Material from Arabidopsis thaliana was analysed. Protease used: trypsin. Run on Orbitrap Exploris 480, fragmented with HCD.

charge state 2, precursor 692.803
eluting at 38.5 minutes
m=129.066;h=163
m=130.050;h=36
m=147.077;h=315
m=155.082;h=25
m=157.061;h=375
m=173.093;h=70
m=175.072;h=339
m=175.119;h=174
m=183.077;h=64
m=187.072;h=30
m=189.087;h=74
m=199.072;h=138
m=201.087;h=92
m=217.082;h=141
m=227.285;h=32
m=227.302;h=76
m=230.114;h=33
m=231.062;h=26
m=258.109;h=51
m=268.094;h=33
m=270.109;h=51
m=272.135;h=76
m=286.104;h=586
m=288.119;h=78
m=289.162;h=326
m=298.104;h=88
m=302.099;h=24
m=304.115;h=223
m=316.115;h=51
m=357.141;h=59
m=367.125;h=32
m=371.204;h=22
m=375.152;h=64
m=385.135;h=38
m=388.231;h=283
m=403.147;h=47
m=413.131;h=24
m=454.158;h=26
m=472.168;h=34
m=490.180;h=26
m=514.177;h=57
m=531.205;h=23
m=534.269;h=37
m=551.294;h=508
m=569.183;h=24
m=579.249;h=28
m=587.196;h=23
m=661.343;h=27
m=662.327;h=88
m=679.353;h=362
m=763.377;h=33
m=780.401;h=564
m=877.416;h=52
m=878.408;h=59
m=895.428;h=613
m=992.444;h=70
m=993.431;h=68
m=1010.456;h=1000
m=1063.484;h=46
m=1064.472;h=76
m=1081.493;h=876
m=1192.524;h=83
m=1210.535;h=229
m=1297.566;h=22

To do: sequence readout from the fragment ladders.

The precursor ion at m/z 692.803 carries charge 2+, so its neutral mass is 1383.591 Da.

y series, read from the C-terminus, beginning at water plus a proton (19.018):
y1 175.119: +156.101 = R
y2 289.162: +114.043 = N
y3 388.231: +99.069 = V
y4 551.294: +163.063 = Y
y5 679.353: +128.059 = Q
y6 780.401: +101.048 = T
y7 895.428: +115.027 = D
y8 1010.456: +115.028 = D
y9 1081.493: +71.037 = A
y10 1210.535: +129.042 = E
y11 1297.566: +87.031 = S
From: last y ion; to: whole peptide (MH+); difference: 87.03 = S

Series: b; read from: N-terminus; start: a proton (1.007):
b2 175.072: +174.065 = a gap consistent with S + S
b3 304.115: +129.043 = E
b4 375.152: +71.037 = A
b5 490.180: +115.028 = D

Matched to SSEADDTQYVNR, 1383.590 Da calc.

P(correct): 0.99
Identified fragments: {"y8": 1010.456, "y9": 1081.493, "y7": 895.428, "b3-18": 286.104, "y6": 780.401, "y4": 551.294, "b2-18": 157.061, "y5": 679.353, "b2": 175.072, "y2": 289.162, "a2": 147.077, "y3": 388.231, "y10": 1210.535, "b3": 304.115, "y1": 175.119, "internal SE": 217.082, "internal SE-18": 199.072, "internal EA": 201.087, "y5-17": 662.327, "internal EAD-18": 298.104, "y10-18": 1192.524, "internal SEA": 288.119, "y2-17": 272.135, "y9-17": 1064.472, "internal SE-28": 189.087, "y8-18": 992.444, "internal EA-28": 173.093, "y8-17": 993.431, "internal EA-18": 183.077, "b4": 375.152, "y7-17": 878.408, "b4-18": 357.141, "y7-18": 877.416, "internal SEA-18": 270.109, "internal EAD": 316.115, "internal SEAD": 403.147, "y9-18": 1063.484, "y4-17": 534.269, "b5-18": 472.168, "y6-17": 763.377, "internal TQ": 230.114, "internal AD": 187.072, "b5": 490.180, "internal DD": 231.062, "internal ADD": 302.099, "b6-18": 587.196, "y11": 1297.566, "y3-17": 371.204}